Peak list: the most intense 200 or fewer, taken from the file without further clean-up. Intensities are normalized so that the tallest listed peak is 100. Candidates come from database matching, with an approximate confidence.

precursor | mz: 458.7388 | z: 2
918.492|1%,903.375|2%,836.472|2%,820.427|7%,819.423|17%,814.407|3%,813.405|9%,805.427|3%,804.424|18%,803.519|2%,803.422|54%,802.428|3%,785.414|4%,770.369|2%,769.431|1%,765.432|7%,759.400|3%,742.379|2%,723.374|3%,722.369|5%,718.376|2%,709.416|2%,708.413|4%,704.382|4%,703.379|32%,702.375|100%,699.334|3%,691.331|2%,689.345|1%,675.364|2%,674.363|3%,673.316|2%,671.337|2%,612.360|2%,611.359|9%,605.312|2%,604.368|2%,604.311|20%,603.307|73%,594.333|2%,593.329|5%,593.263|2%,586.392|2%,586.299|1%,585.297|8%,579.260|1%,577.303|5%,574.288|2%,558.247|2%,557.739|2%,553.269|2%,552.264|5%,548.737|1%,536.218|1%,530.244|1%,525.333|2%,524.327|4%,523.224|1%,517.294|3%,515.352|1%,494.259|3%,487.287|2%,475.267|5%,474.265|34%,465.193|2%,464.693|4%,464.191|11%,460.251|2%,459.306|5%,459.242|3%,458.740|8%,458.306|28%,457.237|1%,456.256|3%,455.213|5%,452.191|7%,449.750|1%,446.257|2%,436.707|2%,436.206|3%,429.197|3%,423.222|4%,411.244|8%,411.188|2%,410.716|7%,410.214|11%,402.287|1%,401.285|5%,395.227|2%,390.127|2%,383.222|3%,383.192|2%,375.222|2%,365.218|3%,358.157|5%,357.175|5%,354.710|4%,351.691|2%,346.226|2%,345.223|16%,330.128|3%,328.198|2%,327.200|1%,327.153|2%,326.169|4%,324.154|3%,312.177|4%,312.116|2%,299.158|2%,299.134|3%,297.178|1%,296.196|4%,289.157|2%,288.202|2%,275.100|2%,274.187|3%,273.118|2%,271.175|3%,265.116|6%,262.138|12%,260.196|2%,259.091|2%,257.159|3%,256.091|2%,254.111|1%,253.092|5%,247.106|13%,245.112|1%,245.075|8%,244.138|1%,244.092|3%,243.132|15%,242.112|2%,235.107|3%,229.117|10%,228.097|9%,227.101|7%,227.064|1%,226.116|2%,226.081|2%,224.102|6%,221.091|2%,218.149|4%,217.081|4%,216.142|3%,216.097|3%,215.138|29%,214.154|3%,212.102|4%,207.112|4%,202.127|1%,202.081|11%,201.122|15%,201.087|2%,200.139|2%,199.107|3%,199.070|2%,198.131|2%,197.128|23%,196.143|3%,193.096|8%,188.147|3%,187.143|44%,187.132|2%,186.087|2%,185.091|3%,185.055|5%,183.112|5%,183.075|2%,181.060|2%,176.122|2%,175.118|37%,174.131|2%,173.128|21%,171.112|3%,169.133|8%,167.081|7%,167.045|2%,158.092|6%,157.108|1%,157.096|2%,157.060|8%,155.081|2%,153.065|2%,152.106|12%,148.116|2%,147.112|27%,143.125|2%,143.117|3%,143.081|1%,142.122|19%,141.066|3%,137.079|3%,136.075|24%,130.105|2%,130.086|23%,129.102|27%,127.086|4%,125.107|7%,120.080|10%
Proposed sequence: PPEVEFAK
Confidence in the match: 90%
Could also be: none close
Chemical formula: C43H65N9O13
Theoretical neutral mass: 915.4702 Da
Precursor mass error: -7.8 ppm
Share of listed intensity explained: 16%
Bonds covered: 7 of 7
Peptide ends: one end was not made by the enzyme
Stretches of unproven order: none
Explained peaks:
120.080  immonium F
129.102  y1-H2O
130.086  y1-NH3
130.105  y1-H2O isotope
147.112  y1
148.116  y1 isotope
200.139  y2-H2O
201.122  y2-NH3
202.127  y2-NH3 isotope
218.149  y2
324.154  b3
365.218  y3
395.227  a4
410.214  y7 2+
410.716  y7 2+ isotope
423.222  b4
458.740  p 2+
459.242  p 2+ isotope
494.259  y4
552.264  b5
553.269  b5 isotope
593.329  y5
594.333  y5 isotope
671.337  a6
699.334  b6
722.369  y6
723.374  y6 isotope
742.379  a7
770.369  b7
819.423  y7
820.427  y7 isotope

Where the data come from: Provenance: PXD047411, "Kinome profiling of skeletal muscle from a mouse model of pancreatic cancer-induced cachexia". Taxonomy: Mus musculus. Recorded for this sample: strain: C57BL/6J; material: quadriceps muscle; extract: multiplexed kinase inhibitor bead enrichment. Enzyme used for proteolysis: trypsin. Spectra were acquired by HCD fragmentation; the instrument was Q Exactive HF.